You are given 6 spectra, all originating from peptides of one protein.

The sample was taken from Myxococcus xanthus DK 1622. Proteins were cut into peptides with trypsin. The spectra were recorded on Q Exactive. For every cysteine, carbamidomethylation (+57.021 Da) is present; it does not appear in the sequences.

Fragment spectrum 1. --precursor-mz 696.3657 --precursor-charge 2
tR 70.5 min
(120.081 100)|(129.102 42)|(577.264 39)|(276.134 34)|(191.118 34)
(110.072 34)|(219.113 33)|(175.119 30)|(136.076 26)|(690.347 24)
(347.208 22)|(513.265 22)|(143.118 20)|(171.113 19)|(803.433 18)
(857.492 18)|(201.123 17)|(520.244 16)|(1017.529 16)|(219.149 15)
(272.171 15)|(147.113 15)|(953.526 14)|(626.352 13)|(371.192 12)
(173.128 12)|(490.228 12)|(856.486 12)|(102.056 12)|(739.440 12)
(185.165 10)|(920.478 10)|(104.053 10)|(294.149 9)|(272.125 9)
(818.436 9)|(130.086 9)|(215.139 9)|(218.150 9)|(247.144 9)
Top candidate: FAGVDVILGPEM(+15.99)K - 0.99
Ion assignments:
(120.081 100) imm. F|(129.102 42) y1-H2O|(577.264 39) y5|(276.134 34) b3|(191.118 34) a2
(110.072 34) n/a|(219.113 33) b2|(175.119 30) n/a|(136.076 26) n/a|(690.347 24) y6
(347.208 22) n/a|(513.265 22) y5-CH4SO|(143.118 20) LG-CO internal|(171.113 19) LG internal|(803.433 18) y7
(857.492 18) n/a|(201.123 17) n/a|(520.244 16) y4|(1017.529 16) y9|(219.149 15) n/a
(272.171 15) n/a|(147.113 15) y1|(953.526 14) y9-CH4SO|(626.352 13) y6-CH4SO|(371.192 12) GVDV internal
(173.128 12) n/a|(490.228 12) b5|(856.486 12) n/a|(102.056 12) imm. E|(739.440 12) y7-CH4SO
(185.165 10) n/a|(920.478 10) n/a|(104.053 10) imm. M|(294.149 9) y2|(272.125 9) GVD internal
(818.436 9) n/a|(130.086 9) y1-NH3|(215.139 9) n/a|(218.150 9) n/a|(247.144 9) n/a

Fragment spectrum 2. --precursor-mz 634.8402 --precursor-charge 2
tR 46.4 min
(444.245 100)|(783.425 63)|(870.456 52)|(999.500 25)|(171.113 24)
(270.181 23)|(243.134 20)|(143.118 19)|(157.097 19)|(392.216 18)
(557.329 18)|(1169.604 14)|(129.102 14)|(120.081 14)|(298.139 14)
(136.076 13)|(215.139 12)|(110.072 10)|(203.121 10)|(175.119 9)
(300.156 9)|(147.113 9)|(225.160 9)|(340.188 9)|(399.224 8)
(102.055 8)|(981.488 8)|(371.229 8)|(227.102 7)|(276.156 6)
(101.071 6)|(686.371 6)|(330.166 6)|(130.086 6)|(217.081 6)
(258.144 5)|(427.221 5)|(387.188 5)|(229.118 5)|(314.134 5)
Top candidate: VGLESPELPAEK - 0.99
Ion assignments:
(444.245 100) y4|(783.425 63) y7|(870.456 52) y8|(999.500 25) y9|(171.113 24) GL internal
(270.181 23) b3|(243.134 20) LE internal|(143.118 19) GL-CO internal|(157.097 19) b2|(392.216 18) y7^2
(557.329 18) y5|(1169.604 14) y11|(129.102 14) a2|(120.081 14) n/a|(298.139 14) PAE internal
(136.076 13) n/a|(215.139 12) LE-CO internal|(110.072 10) n/a|(203.121 10) n/a|(175.119 9) n/a
(300.156 9) GLE internal|(147.113 9) y1|(225.160 9) n/a|(340.188 9) PEL internal|(399.224 8) b4
(102.055 8) imm. E|(981.488 8) y9-H2O|(371.229 8) a4|(227.102 7) PE internal|(276.156 6) y2
(101.071 6) n/a|(686.371 6) y6|(330.166 6) y3-NH3|(130.086 6) y1-NH3|(217.081 6) ES internal
(258.144 5) y2-H2O|(427.221 5) y4-NH3|(387.188 5) GLES internal|(229.118 5) n/a|(314.134 5) ESP internal

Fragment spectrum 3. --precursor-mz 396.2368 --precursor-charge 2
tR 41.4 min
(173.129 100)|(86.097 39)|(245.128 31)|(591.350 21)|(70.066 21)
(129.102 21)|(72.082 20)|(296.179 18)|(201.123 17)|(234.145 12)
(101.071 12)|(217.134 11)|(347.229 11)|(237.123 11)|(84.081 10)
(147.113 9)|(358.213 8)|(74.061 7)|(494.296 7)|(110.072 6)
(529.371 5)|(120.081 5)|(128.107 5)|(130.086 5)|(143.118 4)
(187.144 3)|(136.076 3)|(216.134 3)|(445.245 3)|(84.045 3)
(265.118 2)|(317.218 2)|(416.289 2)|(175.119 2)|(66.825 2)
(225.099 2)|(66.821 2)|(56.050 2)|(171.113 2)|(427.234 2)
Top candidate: TVPFISK - 0.99
Ion assignments:
(173.129 100) a2|(86.097 39) imm. L/I|(245.128 31) PF internal|(591.350 21) y5|(70.066 21) imm. P
(129.102 21) y1-H2O|(72.082 20) imm. V|(296.179 18) y5^2|(201.123 17) b2|(234.145 12) y2
(101.071 12) n/a|(217.134 11) PF-CO internal|(347.229 11) y3|(237.123 11) n/a|(84.081 10) imm. K-NH3
(147.113 9) y1|(358.213 8) PFI internal|(74.061 7) a1|(494.296 7) y4|(110.072 6) n/a
(529.371 5) n/a|(120.081 5) imm. F|(128.107 5) n/a|(130.086 5) y1-NH3|(143.118 4) n/a
(187.144 3) n/a|(136.076 3) n/a|(216.134 3) y2-H2O|(445.245 3) b4|(84.045 3) n/a
(265.118 2) n/a|(317.218 2) n/a|(416.289 2) n/a|(175.119 2) n/a|(66.825 2) n/a
(225.099 2) n/a|(66.821 2) n/a|(56.050 2) n/a|(171.113 2) n/a|(427.234 2) b4-H2O

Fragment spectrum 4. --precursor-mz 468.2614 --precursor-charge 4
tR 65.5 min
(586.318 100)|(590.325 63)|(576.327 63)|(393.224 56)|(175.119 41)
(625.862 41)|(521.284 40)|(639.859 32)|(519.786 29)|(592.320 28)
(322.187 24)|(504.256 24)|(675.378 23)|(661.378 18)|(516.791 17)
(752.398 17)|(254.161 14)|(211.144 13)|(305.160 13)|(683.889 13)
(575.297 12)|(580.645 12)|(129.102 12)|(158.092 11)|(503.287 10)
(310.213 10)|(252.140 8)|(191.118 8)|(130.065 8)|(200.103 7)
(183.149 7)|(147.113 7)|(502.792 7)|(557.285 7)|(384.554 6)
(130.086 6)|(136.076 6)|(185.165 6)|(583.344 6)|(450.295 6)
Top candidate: IPRPERPWFVAQAFR - 0.99
Ion assignments:
(586.318 100) y14^3|(590.325 63) b9^2|(576.327 63) n/a|(393.224 56) y3|(175.119 41) y1
(625.862 41) n/a|(521.284 40) y4|(639.859 32) b10^2|(519.786 29) n/a|(592.320 28) y5
(322.187 24) y2|(504.256 24) y4-NH3|(675.378 23) b11^2|(661.378 18) n/a|(516.791 17) b8^2
(752.398 17) y12^2|(254.161 14) PR internal|(211.144 13) b2|(305.160 13) y2-NH3|(683.889 13) n/a
(575.297 12) y5-NH3|(580.645 12) n/a|(129.102 12) n/a|(158.092 11) y1-NH3|(503.287 10) n/a
(310.213 10) n/a|(252.140 8) n/a|(191.118 8) n/a|(130.065 8) n/a|(200.103 7) AQ internal
(183.149 7) a2|(147.113 7) n/a|(502.792 7) n/a|(557.285 7) n/a|(384.554 6) n/a
(130.086 6) n/a|(136.076 6) n/a|(185.165 6) n/a|(583.344 6) n/a|(450.295 6) n/a

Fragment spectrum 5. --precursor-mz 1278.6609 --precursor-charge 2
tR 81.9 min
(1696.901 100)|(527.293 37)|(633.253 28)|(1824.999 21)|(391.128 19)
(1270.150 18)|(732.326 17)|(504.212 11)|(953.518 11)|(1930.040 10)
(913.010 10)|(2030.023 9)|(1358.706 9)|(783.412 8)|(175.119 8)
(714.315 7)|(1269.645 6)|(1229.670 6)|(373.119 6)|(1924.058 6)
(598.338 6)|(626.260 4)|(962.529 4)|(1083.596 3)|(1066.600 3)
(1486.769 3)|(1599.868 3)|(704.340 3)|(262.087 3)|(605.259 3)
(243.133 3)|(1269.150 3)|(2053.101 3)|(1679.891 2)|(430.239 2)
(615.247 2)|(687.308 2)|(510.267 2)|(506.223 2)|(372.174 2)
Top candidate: CTELEVKPLQEYLGINAAPPGTR - 0.99
Ion assignments:
(1696.901 100) y16|(527.293 37) y5|(633.253 28) b5|(1824.999 21) y17|(391.128 19) b3
(1270.150 18) precursor-NH3^2|(732.326 17) b6|(504.212 11) b4|(953.518 11) y10|(1930.040 10) n/a
(913.010 10) y17^2|(2030.023 9) b18|(1358.706 9) y13|(783.412 8) y8|(175.119 8) y1
(714.315 7) b6-H2O|(1269.645 6) precursor-H2O^2|(1229.670 6) y12|(373.119 6) b3-H2O|(1924.058 6) y18
(598.338 6) y6|(626.260 4) n/a|(962.529 4) y18^2|(1083.596 3) y20^2|(1066.600 3) y11
(1486.769 3) y14|(1599.868 3) y15|(704.340 3) n/a|(262.087 3) b2|(605.259 3) a5
(243.133 3) EL internal|(1269.150 3) n/a|(2053.101 3) y19|(1679.891 2) y16-NH3|(430.239 2) y4
(615.247 2) b5-H2O|(687.308 2) n/a|(510.267 2) y5-NH3|(506.223 2) n/a|(372.174 2) ELE internal

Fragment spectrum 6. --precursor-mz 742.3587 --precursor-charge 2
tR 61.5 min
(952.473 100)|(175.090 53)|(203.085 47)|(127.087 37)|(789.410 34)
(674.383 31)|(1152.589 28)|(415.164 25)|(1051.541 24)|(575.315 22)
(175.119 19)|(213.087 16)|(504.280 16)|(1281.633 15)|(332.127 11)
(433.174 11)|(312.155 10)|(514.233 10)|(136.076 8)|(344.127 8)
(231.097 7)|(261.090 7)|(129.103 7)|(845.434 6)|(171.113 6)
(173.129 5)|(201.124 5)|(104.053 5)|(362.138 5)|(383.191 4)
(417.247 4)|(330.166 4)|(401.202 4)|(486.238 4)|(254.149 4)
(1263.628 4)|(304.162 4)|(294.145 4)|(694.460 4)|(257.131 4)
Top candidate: AMETVYDVASLER - 0.99
Ion assignments:
(952.473 100) y8|(175.090 53) a2|(203.085 47) b2|(127.087 37) n/a|(789.410 34) y7
(674.383 31) y6|(1152.589 28) y10|(415.164 25) b4-H2O|(1051.541 24) y9|(575.315 22) y5
(175.119 19) y1|(213.087 16) ET-H2O internal|(504.280 16) y4|(1281.633 15) y11|(332.127 11) b3
(433.174 11) b4|(312.155 10) ETV-H2O internal|(514.233 10) b5-H2O|(136.076 8) imm. Y|(344.127 8) MET-H2O internal
(231.097 7) ET internal|(261.090 7) ME internal|(129.103 7) n/a|(845.434 6) n/a|(171.113 6) VA internal
(173.129 5) TV-CO internal|(201.124 5) TV internal|(104.053 5) imm. M|(362.138 5) MET internal|(383.191 4) n/a
(417.247 4) y3|(330.166 4) ETV internal|(401.202 4) ASLE internal|(486.238 4) n/a|(254.149 4) n/a
(1263.628 4) y11-H2O|(304.162 4) y2|(294.145 4) n/a|(694.460 4) n/a|(257.131 4) n/a

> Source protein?
Carbamoyl phosphate synthase large chain (carB, Q1D6Y8).

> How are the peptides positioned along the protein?
VGLESPELPAEK (406-417), IPRPERPWFVAQAFR (430-444), AMETVYDVASLER (724-736), TVPFISK (850-856), FAGVDVILGPEMK (901-913), CTELEVKPLQEYLGINAAPPGTR (1060-1082).

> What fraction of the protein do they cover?
That is 83 of 1083 residues, so 8%.